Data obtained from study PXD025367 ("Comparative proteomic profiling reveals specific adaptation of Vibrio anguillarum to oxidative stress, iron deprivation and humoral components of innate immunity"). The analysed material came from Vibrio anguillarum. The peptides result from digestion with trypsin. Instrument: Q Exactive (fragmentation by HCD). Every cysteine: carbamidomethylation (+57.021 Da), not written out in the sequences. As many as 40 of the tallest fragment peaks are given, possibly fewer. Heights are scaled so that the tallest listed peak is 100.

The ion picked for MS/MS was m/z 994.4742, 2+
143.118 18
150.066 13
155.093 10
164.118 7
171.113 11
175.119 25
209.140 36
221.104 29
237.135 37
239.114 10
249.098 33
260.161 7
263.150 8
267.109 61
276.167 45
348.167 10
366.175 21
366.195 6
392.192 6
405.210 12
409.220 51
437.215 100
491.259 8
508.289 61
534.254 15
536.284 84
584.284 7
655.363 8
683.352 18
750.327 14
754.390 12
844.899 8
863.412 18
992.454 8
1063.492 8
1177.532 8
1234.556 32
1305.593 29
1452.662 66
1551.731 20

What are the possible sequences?
GIEHVFAGNAELSEEETR, probability 99%

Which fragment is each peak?
- a2, 143.118
- b2, 171.113
- y1, 175.119
- HV-CO internal, 209.140
- HV internal, 237.135
- EH-CO internal, 239.114
- EH-H2O internal, 249.098
- EH internal, 267.109
- y2, 276.167
- EHV-H2O internal, 348.167
- EHV internal, 366.175
- y3, 405.210
- a4, 409.220
- b4, 437.215
- a5, 508.289
- y4, 534.254
- b5, 536.284
- b6, 683.352
- y6, 750.327
- b7, 754.390
- y15²⁺, 844.899
- y7, 863.412
- y8, 992.454
- y9, 1063.492
- y10, 1177.532
- y11, 1234.556
- y12, 1305.593
- y13, 1452.662
- y14, 1551.731